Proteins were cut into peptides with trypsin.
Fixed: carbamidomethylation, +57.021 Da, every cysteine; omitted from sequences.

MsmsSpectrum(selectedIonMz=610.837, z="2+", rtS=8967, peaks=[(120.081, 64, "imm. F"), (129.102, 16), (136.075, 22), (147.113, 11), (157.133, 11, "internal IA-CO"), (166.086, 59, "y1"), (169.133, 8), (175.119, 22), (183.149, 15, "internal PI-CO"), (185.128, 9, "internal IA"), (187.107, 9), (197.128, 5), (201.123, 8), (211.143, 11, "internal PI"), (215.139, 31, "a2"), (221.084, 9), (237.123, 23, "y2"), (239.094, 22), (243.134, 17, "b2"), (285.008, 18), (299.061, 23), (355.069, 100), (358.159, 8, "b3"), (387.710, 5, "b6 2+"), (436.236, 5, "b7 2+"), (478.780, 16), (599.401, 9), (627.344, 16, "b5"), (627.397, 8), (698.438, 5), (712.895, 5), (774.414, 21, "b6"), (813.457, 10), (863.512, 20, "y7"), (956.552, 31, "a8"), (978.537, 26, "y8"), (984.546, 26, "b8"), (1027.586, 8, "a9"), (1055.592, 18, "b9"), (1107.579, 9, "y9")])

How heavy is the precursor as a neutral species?
Neutral mass: 1219.659 Da; formula: (m/z − 1.00728) × 2.

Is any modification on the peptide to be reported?
No, there is none to report.

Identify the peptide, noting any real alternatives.
LEDLRFPIAF, confident

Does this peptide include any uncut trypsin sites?
1, C-terminal to R5.

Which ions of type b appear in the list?
b2, b3, b5, b6, b7, b8 and b9.